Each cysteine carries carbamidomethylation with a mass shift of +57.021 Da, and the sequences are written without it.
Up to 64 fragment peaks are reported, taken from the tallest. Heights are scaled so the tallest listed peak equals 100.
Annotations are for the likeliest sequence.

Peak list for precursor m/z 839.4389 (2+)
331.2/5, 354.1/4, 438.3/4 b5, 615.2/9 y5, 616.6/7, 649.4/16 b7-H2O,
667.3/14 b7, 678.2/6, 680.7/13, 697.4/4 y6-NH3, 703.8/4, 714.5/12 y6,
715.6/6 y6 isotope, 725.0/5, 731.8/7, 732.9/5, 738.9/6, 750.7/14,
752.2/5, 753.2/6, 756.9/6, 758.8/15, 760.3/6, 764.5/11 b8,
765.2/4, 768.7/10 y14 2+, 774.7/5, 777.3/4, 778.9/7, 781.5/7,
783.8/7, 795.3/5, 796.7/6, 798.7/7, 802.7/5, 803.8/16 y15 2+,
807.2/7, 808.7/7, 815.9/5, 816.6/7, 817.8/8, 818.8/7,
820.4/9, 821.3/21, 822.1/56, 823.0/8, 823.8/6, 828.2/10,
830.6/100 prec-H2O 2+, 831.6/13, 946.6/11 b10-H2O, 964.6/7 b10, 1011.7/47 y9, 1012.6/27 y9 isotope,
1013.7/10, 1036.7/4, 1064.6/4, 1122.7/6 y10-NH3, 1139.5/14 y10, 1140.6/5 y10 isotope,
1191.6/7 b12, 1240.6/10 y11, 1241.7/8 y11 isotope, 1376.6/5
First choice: AATGHTQPTVVQNPTR
How sure: 0.99
Mods: none | Formula: C70H116N24O24 | Precursor error: +2.3 ppm | Bonds covered: 9 of 15 | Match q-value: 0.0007 | Source protein: DOMON domain-containing protein (M408DRAFT_61233, A0A0C3B9T9) | Residues: 43-58 | Order not shown by the fragments: T3-H5, T9-V10, N13-R16

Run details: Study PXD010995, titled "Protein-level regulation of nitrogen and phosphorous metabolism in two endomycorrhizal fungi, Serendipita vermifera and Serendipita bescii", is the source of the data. The analysed material came from Serendipita vermifera MAFF 305830. The study characterises how two endomycorrhizal Serendipitaceae fungi, Serendipita vermifera and Serendipita bescii, respond at the protein level to nitrogen or phosphorus starvation in vitro. Each fungus was grown in control, nitrogen-starved and phosphorus-starved conditions in biological triplicate, and the culture supernatant proteome was profiled, mostly with duplicate injections. The proteins had been digested by trypsin. Fragment masses are of low resolution, good to about 0.5 m/z.